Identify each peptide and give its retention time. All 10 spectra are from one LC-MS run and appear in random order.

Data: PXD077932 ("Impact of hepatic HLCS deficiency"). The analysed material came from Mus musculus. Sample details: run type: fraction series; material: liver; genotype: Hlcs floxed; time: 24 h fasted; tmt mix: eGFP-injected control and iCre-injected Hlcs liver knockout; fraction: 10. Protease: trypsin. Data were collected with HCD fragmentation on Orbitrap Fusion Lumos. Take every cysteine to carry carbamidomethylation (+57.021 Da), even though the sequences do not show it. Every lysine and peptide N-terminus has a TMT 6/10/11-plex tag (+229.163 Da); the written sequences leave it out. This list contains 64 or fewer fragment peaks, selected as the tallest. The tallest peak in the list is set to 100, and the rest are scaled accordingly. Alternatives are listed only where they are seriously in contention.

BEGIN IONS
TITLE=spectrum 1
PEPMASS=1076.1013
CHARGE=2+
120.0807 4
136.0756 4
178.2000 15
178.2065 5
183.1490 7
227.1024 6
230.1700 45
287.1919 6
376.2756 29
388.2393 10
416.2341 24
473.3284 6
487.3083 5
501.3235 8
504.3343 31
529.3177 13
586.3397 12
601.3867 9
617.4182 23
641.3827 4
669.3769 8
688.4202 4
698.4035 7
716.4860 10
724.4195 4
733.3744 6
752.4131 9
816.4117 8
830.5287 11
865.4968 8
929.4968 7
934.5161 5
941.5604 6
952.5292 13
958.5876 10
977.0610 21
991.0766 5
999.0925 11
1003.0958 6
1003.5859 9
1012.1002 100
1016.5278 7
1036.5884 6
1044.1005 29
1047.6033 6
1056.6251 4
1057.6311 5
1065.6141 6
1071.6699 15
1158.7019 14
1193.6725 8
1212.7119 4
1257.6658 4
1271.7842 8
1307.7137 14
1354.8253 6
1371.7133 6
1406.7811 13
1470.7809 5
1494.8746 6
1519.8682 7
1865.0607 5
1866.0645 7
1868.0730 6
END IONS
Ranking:
1) GELGM[Oxidation]M[Oxidation]LSLQNVIQK | 0.99
Fragment matches:
376.28 → y1
504.33 → y2
617.42 → y3
716.49 → y4
830.53 → y5
958.59 → y6
1071.67 → y7
1158.70 → y8
1271.78 → y9
287.19 → b1
416.23 → b2
529.32 → b3
586.34 → b4
733.37 → b5
487.31 → y2-NH3
941.56 → y6-NH3
1354.83 → y10-CH4SO
669.38 → b5-CH4SO
816.41 → b6-CH4SO
929.50 → b7-CH4SO
1016.53 → b8-CH4SO
1257.67 → b10-CH4SO
1371.71 → b11-CH4SO
1470.78 → b12-CH4SO
388.24 → a2
501.32 → a3
1044.10 → prec-CH4SO^2
230.17 → intact tag
Elution time: 63.9 minutes

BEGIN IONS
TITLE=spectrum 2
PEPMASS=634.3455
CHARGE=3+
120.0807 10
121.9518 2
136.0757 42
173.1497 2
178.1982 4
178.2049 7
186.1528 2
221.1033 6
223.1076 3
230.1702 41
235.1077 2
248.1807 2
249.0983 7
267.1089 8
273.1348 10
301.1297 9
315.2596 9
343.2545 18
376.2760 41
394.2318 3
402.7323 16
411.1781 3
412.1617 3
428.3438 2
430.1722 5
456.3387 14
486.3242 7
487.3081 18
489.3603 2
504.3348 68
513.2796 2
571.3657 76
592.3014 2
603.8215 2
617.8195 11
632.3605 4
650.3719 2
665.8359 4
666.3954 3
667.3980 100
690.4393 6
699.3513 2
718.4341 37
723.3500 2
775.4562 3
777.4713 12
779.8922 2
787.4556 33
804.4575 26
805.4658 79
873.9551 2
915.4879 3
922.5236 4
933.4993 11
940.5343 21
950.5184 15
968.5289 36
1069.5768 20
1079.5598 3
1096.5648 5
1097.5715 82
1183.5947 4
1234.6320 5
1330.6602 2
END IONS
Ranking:
1) LLDFSYEHYQK | 0.99
Fragment matches:
376.28 → y1
504.33 → y2
667.40 → y3
804.46 → y4
402.73 → y4^2
933.50 → y5
1096.56 → y6
1183.59 → y7
592.30 → y7^2
1330.66 → y8
665.84 → y8^2
723.35 → y9^2
779.89 → y10^2
343.25 → b1
456.34 → b2
571.37 → b3
718.43 → b4
805.47 → b5
968.53 → b6
1097.57 → b7
1234.63 → b8
617.82 → b8^2
699.35 → b9^2
486.32 → y2-H2O
487.31 → y2-NH3
650.37 → y3-NH3
915.49 → y5-H2O
787.46 → b5-H2O
950.52 → b6-H2O
1079.56 → b7-H2O
315.26 → a1
428.34 → a2
690.44 → a4
777.47 → a5
940.53 → a6
1069.58 → a7
235.11 → int(FS)
249.10 → int(EH-H2O)
267.11 → int(EH)
273.13 → int(HY-CO)
301.13 → int(HY)
412.16 → int(YEH-H2O)
430.17 → int(YEH)
120.08 → imm. F
136.08 → imm. Y
230.17 → intact tag
Elution time: 62.2 minutes

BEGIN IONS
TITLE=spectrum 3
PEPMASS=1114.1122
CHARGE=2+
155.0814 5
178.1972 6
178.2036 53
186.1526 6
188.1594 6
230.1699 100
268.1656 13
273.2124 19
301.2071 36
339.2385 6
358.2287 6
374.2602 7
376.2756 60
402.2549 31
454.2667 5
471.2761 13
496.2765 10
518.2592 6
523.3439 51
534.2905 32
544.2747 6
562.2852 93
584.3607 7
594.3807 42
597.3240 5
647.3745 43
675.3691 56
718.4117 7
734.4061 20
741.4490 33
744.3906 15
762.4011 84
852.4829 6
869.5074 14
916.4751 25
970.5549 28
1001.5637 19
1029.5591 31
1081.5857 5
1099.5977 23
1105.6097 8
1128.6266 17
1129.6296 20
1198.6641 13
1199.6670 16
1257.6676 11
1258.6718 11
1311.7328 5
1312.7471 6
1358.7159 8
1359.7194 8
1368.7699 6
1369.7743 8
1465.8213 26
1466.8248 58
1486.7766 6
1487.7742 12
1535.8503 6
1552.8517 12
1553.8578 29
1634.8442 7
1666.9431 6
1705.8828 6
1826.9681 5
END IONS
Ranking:
1) ATCISPGLVETQFAFK | 0.99
Fragment matches:
376.28 → y1
523.34 → y2
594.38 → y3
741.45 → y4
869.51 → y5
970.55 → y6
1099.60 → y7
1198.66 → y8
1368.77 → y10
1465.82 → y11
1552.85 → y12
301.21 → b1
402.25 → b2
562.29 → b3
675.37 → b4
762.40 → b5
916.48 → b7
1029.56 → b8
1128.63 → b9
1257.67 → b10
1358.72 → b11
1486.78 → b12
852.48 → y5-NH3
1081.59 → y7-H2O
647.37 → y9-H2O^2
544.27 → b3-H2O
744.39 → b5-H2O
273.21 → a1
374.26 → a2
534.29 → a3
734.41 → a5
1001.56 → a8
155.08 → int(PG)
268.17 → int(PGL)
496.28 → int(PGLVE)
597.32 → int(PGLVET)
230.17 → intact tag
1129.63 → b9 13C
1199.67 → y8 13C
1258.67 → b10 13C
1359.72 → b11 13C
1369.77 → y10 13C
Elution time: 67.0 minutes

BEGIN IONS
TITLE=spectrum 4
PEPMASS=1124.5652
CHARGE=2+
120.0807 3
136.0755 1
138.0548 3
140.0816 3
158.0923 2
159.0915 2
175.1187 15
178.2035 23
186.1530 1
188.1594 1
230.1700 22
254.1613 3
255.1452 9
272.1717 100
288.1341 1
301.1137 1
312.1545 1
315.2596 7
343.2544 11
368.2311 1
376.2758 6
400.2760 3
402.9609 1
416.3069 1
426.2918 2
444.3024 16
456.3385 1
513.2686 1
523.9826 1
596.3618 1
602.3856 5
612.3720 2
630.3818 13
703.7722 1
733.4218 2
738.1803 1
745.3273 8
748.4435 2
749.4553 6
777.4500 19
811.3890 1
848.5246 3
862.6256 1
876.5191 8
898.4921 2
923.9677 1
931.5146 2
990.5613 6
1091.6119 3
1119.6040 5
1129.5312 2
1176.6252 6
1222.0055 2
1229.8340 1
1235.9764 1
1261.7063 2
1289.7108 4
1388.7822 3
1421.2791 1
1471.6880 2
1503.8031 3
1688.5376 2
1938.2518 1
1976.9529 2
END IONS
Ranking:
1) LTWFVNEGLVDGWDDPR | 0.99
Fragment matches:
175.12 → y1
272.17 → y2
745.33 → y6
1129.53 → y10
1471.69 → y13
343.25 → b1
444.30 → b2
630.38 → b3
777.45 → b4
876.52 → b5
990.56 → b6
1119.60 → b7
1176.63 → b8
1289.71 → b9
1388.78 → b10
1503.80 → b11
1976.95 → b15
158.09 → y1-NH3
254.16 → y2-H2O
255.15 → y2-NH3
426.29 → b2-H2O
612.37 → b3-H2O
315.26 → a1
416.31 → a2
602.39 → a3
749.46 → a4
848.52 → a5
1091.61 → a7
1261.71 → a9
288.13 → int(TW)
301.11 → int(NEG)
120.08 → imm. F
159.09 → imm. W
230.17 → intact tag
Elution time: 78.0 minutes

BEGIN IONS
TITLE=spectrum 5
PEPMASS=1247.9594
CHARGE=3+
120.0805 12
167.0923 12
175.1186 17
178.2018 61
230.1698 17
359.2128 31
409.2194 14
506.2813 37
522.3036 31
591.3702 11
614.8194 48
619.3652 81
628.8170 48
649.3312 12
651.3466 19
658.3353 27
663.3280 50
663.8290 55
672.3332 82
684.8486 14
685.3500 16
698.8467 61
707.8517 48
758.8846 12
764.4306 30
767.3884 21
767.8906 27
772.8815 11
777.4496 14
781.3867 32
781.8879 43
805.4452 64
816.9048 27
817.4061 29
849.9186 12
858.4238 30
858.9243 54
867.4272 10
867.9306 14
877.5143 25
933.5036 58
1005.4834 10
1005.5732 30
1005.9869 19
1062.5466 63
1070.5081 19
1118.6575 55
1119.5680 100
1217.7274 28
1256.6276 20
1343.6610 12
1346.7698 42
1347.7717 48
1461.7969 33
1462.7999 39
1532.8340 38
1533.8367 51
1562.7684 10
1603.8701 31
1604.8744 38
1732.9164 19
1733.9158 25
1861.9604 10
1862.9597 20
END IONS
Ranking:
1) EFLWQEGHSAFATFEEAADEVLQILELYAR | 0.99
Fragment matches:
175.12 → y1
409.22 → y3
522.30 → y4
651.35 → y5
764.43 → y6
877.51 → y7
1005.57 → y8
1118.66 → y9
1217.73 → y10
1346.77 → y11
1461.80 → y12
1532.83 → y13
1603.87 → y14
1732.92 → y15
1861.96 → y16
359.21 → b1
506.28 → b2
619.37 → b3
805.45 → b4
933.50 → b5
1062.55 → b6
1119.57 → b7
1256.63 → b8
628.82 → b8^2
1343.66 → b9
672.33 → b9^2
707.85 → b10^2
781.39 → b11^2
816.90 → b12^2
867.43 → b13^2
1005.48 → b15^2
663.33 → b9-H2O^2
698.85 → b10-H2O^2
858.42 → b13-H2O^2
591.37 → a3
777.45 → a4
120.08 → imm. F
230.17 → intact tag
663.83 → b9-H2O^2 13C
781.89 → b11^2 13C
817.41 → b12^2 13C
858.92 → b13-H2O^2 13C
867.93 → b13^2 13C
1005.99 → b15^2 13C
1347.77 → y11 13C
1462.80 → y12 13C
1533.84 → y13 13C
1604.87 → y14 13C
1733.92 → y15 13C
1862.96 → y16 13C
Elution time: 82.7 minutes

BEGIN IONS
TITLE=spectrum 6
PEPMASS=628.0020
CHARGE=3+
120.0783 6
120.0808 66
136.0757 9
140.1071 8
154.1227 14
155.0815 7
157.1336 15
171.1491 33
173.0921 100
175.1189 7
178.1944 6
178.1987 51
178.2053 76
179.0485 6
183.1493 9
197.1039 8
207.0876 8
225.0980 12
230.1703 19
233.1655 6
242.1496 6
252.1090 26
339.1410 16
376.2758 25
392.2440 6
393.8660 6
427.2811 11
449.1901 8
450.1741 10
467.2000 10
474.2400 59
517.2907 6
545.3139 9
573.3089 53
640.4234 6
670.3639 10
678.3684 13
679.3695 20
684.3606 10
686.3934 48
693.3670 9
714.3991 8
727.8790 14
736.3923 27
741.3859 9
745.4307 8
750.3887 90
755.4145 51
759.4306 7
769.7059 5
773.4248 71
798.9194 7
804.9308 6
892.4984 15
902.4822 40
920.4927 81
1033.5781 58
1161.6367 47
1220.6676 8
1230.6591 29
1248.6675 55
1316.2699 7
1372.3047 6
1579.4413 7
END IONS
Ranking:
1) EDVLSFIQSHNPLGP | 0.99
Fragment matches:
173.09 → y2
474.24 → b2
573.31 → b3
686.39 → b4
773.42 → b5
920.49 → b6
1033.58 → b7
1161.64 → b8
1248.67 → b9
693.37 → b10^2
750.39 → b11^2
798.92 → b12^2
155.08 → y2-H2O
755.41 → b5-H2O
902.48 → b6-H2O
1230.66 → b9-H2O
684.36 → b10-H2O^2
741.39 → b11-H2O^2
545.31 → a3
745.43 → a5
892.50 → a6
1220.67 → a9
197.10 → int(SH-CO)
207.09 → int(SH-H2O)
225.10 → int(SH)
242.15 → int(IQ)
252.11 → int(HN)
339.14 → int(SHN)
467.20 → int(QSHN)
120.08 → imm. F
230.17 → intact tag
Elution time: 76.2 minutes

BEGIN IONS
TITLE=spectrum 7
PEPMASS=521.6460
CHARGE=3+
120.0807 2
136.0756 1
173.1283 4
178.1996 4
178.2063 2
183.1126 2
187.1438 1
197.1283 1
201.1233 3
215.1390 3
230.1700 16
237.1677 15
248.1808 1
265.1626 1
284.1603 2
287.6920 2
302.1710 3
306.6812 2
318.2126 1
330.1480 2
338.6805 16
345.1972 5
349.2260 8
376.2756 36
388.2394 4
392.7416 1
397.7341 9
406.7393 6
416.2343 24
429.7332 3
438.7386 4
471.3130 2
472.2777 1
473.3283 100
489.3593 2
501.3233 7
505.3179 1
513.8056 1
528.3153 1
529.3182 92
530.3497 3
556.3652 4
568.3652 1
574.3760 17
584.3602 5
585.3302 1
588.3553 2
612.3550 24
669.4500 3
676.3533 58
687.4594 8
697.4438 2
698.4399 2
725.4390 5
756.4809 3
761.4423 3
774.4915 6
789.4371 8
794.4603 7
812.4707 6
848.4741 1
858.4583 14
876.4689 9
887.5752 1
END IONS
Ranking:
1) DALM[Oxidation]ISLTPK | 0.99
Fragment matches:
376.28 → y1
473.33 → y2
237.17 → y2^2
574.38 → y3
287.69 → y3^2
687.46 → y4
774.49 → y5
887.58 → y6
345.20 → b1
416.23 → b2
529.32 → b3
676.35 → b4
789.44 → b5
876.47 → b6
556.37 → y3-H2O
669.45 → y4-H2O
756.48 → y5-H2O
612.36 → b4-CH4SO
725.44 → b5-CH4SO
812.47 → b6-CH4SO
858.46 → b6-H2O
388.24 → a2
501.32 → a3
761.44 → a5
848.47 → a6
173.13 → int(IS-CO)
183.11 → int(IS-H2O)
187.14 → int(LT-CO)
197.13 → int(LT-H2O)
201.12 → int(IS)
215.14 → int(LT)
284.16 → int(SLT-H2O)
302.17 → int(SLT)
230.17 → intact tag
Elution time: 60.6 minutes

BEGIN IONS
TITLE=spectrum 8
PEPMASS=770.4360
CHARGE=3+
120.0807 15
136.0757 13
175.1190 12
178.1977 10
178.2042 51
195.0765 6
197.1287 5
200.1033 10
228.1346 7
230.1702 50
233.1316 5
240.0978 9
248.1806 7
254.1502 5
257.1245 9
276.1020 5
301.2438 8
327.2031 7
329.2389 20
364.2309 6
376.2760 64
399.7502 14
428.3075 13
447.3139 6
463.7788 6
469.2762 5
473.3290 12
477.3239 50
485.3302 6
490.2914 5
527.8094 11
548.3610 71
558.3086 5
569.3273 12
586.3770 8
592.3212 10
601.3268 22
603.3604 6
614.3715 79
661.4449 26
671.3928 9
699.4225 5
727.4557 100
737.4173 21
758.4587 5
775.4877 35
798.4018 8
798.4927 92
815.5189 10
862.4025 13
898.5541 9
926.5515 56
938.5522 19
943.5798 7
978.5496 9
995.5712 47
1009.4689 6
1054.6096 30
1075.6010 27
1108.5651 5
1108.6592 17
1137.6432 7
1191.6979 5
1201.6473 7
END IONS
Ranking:
1) VVGELAQQM[Oxidation]IGYNLATK | 0.99
Fragment matches:
376.28 → y1
477.32 → y2
548.36 → y3
661.44 → y4
775.49 → y5
938.55 → y6
995.57 → y7
1108.66 → y8
329.24 → b1
428.31 → b2
485.33 → b3
614.37 → b4
727.46 → b5
798.49 → b6
926.55 → b7
1054.61 → b8
1201.65 → b9
758.46 → y5-NH3
978.55 → y7-NH3
1191.70 → y9-CH4SO
1137.64 → b9-CH4SO
301.24 → a1
586.38 → a4
898.55 → a7
200.10 → int(AQ)
228.13 → int(NL)
257.12 → int(QQ)
276.10 → int(QM[Oxidation])
136.08 → imm. Y
230.17 → intact tag
Elution time: 63.6 minutes

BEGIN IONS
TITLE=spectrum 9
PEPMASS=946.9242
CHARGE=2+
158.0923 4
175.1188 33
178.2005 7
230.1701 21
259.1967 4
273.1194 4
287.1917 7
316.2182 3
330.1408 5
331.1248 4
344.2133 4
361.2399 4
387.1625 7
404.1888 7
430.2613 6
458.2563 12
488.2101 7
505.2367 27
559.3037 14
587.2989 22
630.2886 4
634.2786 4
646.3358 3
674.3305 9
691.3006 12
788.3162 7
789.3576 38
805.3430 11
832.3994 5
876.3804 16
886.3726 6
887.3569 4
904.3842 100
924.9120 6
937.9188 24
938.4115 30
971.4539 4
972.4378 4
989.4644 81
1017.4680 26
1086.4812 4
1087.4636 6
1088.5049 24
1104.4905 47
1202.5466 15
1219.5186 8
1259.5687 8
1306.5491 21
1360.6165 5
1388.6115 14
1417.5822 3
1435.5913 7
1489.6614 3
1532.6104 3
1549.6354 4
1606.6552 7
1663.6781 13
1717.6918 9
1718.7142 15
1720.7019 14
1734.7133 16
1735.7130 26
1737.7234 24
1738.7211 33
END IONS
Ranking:
1) GGNESDDLANGETGGDR | 0.99
Fragment matches:
175.12 → y1
404.19 → y4
505.24 → y5
634.28 → y6
691.30 → y7
805.34 → y8
876.38 → y9
989.46 → y10
1104.49 → y11
1219.52 → y12
1306.55 → y13
1435.59 → y14
1549.64 → y15
1606.66 → y16
287.19 → b1
344.21 → b2
458.26 → b3
587.30 → b4
674.33 → b5
789.36 → b6
904.38 → b7
1017.47 → b8
1088.50 → b9
1202.55 → b10
1259.57 → b11
1388.61 → b12
1489.66 → b13
158.09 → y1-NH3
273.12 → y2-NH3
330.14 → y3-NH3
387.16 → y4-NH3
488.21 → y5-NH3
788.32 → y8-NH3
971.45 → y10-H2O
972.44 → y10-NH3
1086.48 → y11-H2O
1087.46 → y11-NH3
1417.58 → y14-H2O
1532.61 → y15-NH3
886.37 → b7-H2O
887.36 → b7-NH3
259.20 → a1
316.22 → a2
430.26 → a3
559.30 → a4
646.34 → a5
1360.62 → a12
937.92 → prec-H2O^2
938.41 → prec-NH3^2
331.12 → int(NES)
230.17 → intact tag
Elution time: 26.7 minutes

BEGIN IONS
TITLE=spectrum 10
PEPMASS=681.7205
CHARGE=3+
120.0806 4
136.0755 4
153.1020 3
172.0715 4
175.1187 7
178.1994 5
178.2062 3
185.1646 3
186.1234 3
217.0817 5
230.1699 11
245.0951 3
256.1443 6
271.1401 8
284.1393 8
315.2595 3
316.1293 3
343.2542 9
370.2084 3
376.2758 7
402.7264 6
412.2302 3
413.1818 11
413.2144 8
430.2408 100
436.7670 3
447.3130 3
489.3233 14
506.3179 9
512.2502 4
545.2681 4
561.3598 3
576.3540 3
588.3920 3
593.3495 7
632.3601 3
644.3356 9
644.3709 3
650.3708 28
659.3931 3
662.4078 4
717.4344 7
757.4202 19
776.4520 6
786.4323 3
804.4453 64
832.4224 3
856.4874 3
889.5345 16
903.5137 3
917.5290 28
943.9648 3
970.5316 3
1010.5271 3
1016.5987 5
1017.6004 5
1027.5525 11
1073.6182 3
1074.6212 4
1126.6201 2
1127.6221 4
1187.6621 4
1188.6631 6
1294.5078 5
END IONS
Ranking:
1) LYSGPGIVGNVLVDPSAR | 0.99
Fragment matches:
175.12 → y1
430.24 → y4
545.27 → y5
644.34 → y6
757.42 → y7
856.49 → y8
970.53 → y9
1027.55 → y10
1126.62 → y11
343.25 → b1
506.32 → b2
593.35 → b3
650.37 → b4
804.45 → b6
917.53 → b7
1016.60 → b8
1073.62 → b9
1187.66 → b10
412.23 → y4-H2O
413.21 → y4-NH3
370.21 → y7-H2O^2
1010.53 → y10-NH3
632.36 → b4-H2O
786.43 → b6-H2O
315.26 → a1
776.45 → a6
889.53 → a7
172.07 → int(GN)
271.14 → int(VGN)
136.08 → imm. Y
230.17 → intact tag
1017.60 → b8 13C
1188.66 → b10 13C
Elution time: 66.4 minutes